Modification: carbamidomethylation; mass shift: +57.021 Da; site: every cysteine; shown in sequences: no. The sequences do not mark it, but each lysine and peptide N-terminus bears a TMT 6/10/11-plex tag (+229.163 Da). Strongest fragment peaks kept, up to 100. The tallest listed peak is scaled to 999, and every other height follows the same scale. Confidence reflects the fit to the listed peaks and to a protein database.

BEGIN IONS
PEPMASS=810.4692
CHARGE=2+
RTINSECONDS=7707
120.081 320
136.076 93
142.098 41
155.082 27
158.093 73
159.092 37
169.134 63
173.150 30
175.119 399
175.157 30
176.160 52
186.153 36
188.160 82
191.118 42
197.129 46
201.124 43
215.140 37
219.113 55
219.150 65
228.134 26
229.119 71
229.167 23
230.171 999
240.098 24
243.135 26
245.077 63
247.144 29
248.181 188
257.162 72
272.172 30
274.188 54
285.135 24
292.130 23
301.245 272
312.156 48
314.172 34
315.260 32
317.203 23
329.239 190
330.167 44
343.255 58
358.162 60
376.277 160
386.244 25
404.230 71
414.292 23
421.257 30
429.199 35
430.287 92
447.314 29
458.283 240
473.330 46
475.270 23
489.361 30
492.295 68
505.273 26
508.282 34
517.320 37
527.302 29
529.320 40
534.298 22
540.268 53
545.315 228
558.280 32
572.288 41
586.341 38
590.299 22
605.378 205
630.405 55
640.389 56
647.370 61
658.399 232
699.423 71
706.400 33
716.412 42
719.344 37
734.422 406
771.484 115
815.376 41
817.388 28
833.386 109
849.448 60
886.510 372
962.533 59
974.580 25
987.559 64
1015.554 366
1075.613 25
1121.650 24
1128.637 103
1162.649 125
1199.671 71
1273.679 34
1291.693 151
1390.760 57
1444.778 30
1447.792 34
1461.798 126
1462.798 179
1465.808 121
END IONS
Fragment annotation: {"120.081": "F immonium", "158.093": "y1-NH3", "175.119": "y1", "191.118": "internal AF-CO", "201.124": "internal SL", "215.140": "internal EL-CO", "219.113": "internal AF", "219.150": "internal FV-CO", "229.119": "internal LD", "230.171": "tag ion", "243.135": "internal EL", "245.077": "internal DE", "247.144": "internal FV", "257.162": "y2-NH3", "274.188": "y2", "301.245": "a1", "312.156": "internal ESL-H2O", "314.172": "internal ELA", "329.239": "b1", "330.167": "internal ESL", "358.162": "internal LDE", "404.230": "y3-NH3", "421.257": "y3", "429.199": "internal DELA", "430.287": "a2", "458.283": "b2", "475.270": "y4-NH3", "492.295": "y4", "517.320": "a3", "527.302": "b3-H2O", "545.315": "b3", "605.378": "y5", "630.405": "a4", "640.389": "b4-H2O", "658.399": "b4", "716.412": "y6-H2O", "734.422": "y6", "771.484": "b5", "849.448": "y7", "886.510": "b6", "962.533": "y8", "987.559": "a7", "1015.554": "b7", "1075.613": "y9", "1128.637": "b8", "1162.649": "y10", "1199.671": "b9", "1273.679": "y11-H2O", "1291.693": "y11"}
Proposed peptides:
1. VESLLDELAFVR, probability 0.99
Modified residues: only the fixed ones
Elemental formula: C71[13C]4H123N16[15N]O22
Matched intensity: 71%
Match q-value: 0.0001
Protein match: Alpha-internexin (Ina, P46660)
Location: 217-228
Order not shown by the fragments: none

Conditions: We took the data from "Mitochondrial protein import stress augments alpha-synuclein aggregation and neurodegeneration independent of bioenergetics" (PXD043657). The sample derives from Mus musculus. Sample details: material: spinal cord, Triton X-100 insoluble fraction; extract: 0.5% Triton X-100 insoluble fraction. Proteolysis was carried out with trypsin. Recorded on Orbitrap Fusion Lumos.